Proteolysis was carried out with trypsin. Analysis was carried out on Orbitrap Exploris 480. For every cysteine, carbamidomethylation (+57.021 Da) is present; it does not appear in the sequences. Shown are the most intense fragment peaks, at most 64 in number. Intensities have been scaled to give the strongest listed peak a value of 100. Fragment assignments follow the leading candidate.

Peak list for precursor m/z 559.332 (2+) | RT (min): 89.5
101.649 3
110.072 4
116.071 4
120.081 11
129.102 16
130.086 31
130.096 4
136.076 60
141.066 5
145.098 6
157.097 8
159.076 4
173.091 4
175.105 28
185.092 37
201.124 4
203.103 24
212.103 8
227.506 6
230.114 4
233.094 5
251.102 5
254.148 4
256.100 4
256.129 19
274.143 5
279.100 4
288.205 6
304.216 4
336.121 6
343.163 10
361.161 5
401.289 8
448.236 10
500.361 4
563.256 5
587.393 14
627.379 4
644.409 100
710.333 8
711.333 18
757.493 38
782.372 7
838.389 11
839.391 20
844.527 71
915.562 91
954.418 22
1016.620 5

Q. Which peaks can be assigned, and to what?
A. 288.205: y2 +IR, 401.289: y3 +I, 500.361: y4 +V, 587.393: y5 +S, 644.409: y6 +G, 757.493: y7 +L, 844.527: y8 +S, 915.562: y9 +A, 1016.620: y10 +T, 203.103: b2 +TT, 274.143: b3 +A, 627.379: y6-NH3, 185.092: b2-H2O, 256.129: b3-H2O, 343.163: b4-H2O, 175.105: a2, 141.066: internal-AS-H2O, 145.098: internal-TA-CO, 159.076: internal-AS, 173.091: internal-TA, 201.124: internal-SL

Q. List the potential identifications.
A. TTASLGSVIIR
Probability: 99%

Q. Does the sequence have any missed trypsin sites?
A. There are none.

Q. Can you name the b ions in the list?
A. b2 and b3.

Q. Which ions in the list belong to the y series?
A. y2, y3, y4, y5, y6, y7, y8, y9 and y10.

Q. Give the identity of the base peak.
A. m/z 644.409 corresponds to y6, i.e. the last 6 residues (GSVIIR), charge 1+.